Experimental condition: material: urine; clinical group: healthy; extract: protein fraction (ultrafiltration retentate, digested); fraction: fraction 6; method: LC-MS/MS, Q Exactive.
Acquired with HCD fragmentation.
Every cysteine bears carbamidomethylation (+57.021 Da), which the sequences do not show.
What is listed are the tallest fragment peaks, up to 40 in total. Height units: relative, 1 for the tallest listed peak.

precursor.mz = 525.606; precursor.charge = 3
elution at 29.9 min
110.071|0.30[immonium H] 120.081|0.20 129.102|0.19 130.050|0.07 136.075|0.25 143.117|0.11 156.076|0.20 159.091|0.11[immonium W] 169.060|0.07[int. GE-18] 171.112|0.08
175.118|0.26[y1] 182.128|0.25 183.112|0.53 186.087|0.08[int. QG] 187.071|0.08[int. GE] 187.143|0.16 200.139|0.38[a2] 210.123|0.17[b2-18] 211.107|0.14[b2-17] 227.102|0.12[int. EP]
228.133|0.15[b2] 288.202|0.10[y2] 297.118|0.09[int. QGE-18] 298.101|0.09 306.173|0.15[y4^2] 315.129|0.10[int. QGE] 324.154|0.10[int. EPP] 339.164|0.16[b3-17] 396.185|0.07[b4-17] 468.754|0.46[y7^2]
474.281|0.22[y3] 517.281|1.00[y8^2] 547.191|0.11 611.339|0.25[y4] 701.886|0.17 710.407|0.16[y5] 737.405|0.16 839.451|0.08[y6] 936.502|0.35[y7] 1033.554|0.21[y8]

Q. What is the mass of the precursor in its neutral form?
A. 1573.796 Da, from (m/z − 1.00728) × 3.

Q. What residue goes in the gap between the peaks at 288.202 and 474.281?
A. The difference is 186.079, which corresponds to tryptophan (W), residue mass 186.079.

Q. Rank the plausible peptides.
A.
* QVQGEPPEVHWLR - secure, 99%

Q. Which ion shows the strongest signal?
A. The signal at m/z 517.281 is annotated y8^2: the last 8 residues (PPEVHWLR), charge 2+.

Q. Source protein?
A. Tyrosine-protein kinase receptor UFO (AXL, P30530), residues 59 to 71.

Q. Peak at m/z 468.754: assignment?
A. The ion at m/z 468.754 is y7^2, corresponding to the last 7 residues (PEVHWLR), charge 2+.

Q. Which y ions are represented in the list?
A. y1, y2, y3, y4, y5, y6, y7 and y8.